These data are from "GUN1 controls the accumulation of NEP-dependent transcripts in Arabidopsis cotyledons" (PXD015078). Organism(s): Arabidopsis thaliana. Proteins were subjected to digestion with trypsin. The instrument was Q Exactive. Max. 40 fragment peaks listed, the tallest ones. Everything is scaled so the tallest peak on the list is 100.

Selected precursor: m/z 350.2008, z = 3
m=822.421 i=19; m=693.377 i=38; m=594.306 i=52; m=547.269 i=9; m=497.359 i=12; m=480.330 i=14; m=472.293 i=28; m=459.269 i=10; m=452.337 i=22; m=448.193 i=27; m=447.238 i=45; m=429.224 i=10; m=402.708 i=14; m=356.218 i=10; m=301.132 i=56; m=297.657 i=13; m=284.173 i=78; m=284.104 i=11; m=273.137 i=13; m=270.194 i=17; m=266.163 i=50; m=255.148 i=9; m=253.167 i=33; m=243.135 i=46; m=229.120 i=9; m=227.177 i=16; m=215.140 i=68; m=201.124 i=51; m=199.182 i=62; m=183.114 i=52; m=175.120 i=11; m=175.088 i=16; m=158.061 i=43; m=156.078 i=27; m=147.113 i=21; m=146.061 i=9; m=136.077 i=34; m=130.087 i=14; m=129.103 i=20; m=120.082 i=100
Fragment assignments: y1 at 147.113, y2 at 284.173, y3 at 447.238, y4 at 594.306, y4^2+ at 297.657, y5 at 693.377, y6 at 822.421, b2 at 227.177, b3 at 356.218, y1-H2O at 129.103, y1-NH3 at 130.087, y2-H2O at 266.163, y3-H2O at 429.224, y6-H2O^2+ at 402.708, a2 at 199.182, internal EV-CO at 201.124, internal LE-CO at 215.140, internal EV at 229.120, internal LE at 243.135, internal YH-CO at 273.137, internal YH at 301.132, internal VFYH at 547.269, F immonium at 120.082, Y immonium at 136.077
Candidate sequences:
  LLEVFYHK - secure
Monoisotopic mass: 1047.5753 Da; Backbone bonds with an ion: 6 of 7; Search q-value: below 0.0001; Residues whose order the peaks leave open: none